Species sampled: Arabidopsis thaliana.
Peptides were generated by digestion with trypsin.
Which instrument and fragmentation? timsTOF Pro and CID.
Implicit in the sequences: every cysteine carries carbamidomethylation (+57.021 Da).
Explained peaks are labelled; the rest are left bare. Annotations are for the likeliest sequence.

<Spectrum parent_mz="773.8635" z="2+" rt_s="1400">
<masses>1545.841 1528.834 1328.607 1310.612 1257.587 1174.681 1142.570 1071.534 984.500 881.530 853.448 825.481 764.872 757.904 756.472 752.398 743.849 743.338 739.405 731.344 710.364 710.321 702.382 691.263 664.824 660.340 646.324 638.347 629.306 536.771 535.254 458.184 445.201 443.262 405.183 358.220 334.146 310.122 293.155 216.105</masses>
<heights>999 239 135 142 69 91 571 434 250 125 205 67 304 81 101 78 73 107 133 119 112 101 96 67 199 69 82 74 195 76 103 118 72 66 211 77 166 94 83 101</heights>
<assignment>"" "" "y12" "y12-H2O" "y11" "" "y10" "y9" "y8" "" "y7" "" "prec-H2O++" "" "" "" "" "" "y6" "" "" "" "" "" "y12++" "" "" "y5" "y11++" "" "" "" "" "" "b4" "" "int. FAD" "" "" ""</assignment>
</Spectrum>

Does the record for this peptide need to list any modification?
No, none to report.

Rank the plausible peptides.
AFADASMNTAYEKK
Certainty: firm

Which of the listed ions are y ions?
y5, y6, y7, y8, y9, y10, y11 and y12.

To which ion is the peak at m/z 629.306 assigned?
The annotation at m/z 629.306 is y11++, which stands for the last 11 residues (DASMNTAYEKK), charge 2+.